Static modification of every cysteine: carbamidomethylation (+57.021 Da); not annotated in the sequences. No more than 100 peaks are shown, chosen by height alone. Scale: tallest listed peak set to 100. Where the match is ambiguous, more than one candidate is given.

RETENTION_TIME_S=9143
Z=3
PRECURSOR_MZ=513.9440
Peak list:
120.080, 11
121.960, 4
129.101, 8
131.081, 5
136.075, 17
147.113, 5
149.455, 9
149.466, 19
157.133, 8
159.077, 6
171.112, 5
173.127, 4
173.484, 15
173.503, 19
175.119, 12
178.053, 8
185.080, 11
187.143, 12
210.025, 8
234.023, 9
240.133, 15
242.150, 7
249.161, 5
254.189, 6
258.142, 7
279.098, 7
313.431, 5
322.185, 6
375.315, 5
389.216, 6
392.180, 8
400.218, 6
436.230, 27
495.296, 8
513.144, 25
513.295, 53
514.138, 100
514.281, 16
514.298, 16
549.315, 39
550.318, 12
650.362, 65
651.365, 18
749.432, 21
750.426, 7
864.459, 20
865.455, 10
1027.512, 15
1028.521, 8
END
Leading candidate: GTVAAIYDVTLNFR
Confidence: 99%
Modified residues: none
Intensity explained: 48%
Bonds covered: 11 of 13
From protein: 1-acyl-sn-glycerol-3-phosphate acyltransferase gamma (Agpat3, Q9D517)
Neutral mass: 1538.810 Da
Residues whose order the peaks leave open: G1-T2
Peak labels: imm. F (120.080), a2 (131.081), imm. Y (136.075), b2 (159.077), int. VA (171.112), y1 (175.119), b3-18 (240.133), int. VAA (242.150), b3 (258.142), int. YD (279.098), y2 (322.185), int. IYD (392.180), b5 (400.218), y3 (436.230), b6-18 (495.296), y4 (549.315), y4 isotope (550.318), y5 (650.362), y5 isotope (651.365), y6 (749.432), y7 (864.459), y7 isotope (865.455), y8 (1027.512), y8 isotope (1028.521)

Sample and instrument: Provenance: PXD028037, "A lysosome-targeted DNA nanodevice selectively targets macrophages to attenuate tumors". Sample from Mus musculus. Enzymatic digestion was performed using trypsin. Mass spectrometer Orbitrap Fusion Lumos, fragmentation HCD.